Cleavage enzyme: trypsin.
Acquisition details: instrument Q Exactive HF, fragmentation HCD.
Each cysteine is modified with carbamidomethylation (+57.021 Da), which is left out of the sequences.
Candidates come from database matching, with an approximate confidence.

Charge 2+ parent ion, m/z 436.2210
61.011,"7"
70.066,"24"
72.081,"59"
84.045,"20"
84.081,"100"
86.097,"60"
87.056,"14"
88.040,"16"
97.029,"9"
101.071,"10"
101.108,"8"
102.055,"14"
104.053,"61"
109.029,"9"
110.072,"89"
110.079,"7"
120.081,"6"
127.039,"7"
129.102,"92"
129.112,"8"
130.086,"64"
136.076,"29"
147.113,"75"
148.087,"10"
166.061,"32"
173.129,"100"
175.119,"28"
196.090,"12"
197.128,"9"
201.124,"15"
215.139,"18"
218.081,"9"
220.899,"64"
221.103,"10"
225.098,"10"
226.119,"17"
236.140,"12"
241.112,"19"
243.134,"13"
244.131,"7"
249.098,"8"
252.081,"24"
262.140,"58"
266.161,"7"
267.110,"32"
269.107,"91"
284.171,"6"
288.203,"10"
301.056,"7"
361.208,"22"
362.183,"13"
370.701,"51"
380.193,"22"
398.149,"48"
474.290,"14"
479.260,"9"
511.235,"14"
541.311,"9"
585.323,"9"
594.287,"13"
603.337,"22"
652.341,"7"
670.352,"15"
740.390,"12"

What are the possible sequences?
MHEIVDK
ID confidence: 0.99
Lower-ranked matches: -

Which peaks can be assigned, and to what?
{"immonium K-17": 84.08, "y1-18": 129.10, "b2": 269.11, "immonium H": 110.07, "y1": 147.11, "y1-17": 130.09, "immonium M": 104.05, "immonium L/I": 86.10, "immonium V": 72.08, "y2": 262.14, "y6^2": 370.70, "b3": 398.15, "internal HE": 267.11, "internal HEI": 380.19, "y3": 361.21, "y5": 603.34, "immonium E-18": 84.05, "a2": 241.11, "internal EI-28": 215.14, "immonium D": 88.04, "b4": 511.24, "y4": 474.29, "immonium E": 102.06, "y6-17^2": 362.18, "internal EI": 243.13, "y6": 740.39, "y5-18": 585.32, "internal HEIV": 479.26, "internal HE-18": 249.10, "immonium K": 101.11, "y2-18": 244.13}

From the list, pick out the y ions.
y1, y2, y3, y4, y5 and y6.